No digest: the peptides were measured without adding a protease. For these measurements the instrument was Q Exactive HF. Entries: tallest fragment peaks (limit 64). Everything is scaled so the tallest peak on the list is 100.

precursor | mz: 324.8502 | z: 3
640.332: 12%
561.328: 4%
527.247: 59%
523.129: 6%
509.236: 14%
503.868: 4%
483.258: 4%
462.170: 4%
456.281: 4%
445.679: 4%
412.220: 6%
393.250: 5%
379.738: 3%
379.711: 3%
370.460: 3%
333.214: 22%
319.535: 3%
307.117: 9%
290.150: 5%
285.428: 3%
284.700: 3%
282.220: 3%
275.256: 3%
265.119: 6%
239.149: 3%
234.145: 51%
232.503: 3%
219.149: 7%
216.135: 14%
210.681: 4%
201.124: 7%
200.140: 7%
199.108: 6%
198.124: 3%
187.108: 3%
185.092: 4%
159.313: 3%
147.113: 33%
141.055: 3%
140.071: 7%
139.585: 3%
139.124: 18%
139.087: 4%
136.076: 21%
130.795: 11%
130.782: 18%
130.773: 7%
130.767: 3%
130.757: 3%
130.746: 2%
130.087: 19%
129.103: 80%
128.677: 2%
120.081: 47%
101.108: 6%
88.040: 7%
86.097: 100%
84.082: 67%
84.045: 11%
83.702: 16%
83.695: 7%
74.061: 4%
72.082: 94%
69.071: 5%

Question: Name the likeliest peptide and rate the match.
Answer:
#1 SNLPDIVSK [probable, 90%]

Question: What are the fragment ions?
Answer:
ion	m/z
immonium V	72.08
y1 2+	74.06
immonium K-NH3	84.08
immonium L/I	86.10
immonium D	88.04
immonium K	101.11
y1-H2O	129.10
y1-NH3	130.09
y1	147.11
internal VS	187.11
y2-H2O	216.14
y2	234.15
y3	333.21
b4	412.22
b5-H2O	509.24
b5	527.25
y5	561.33
b6	640.33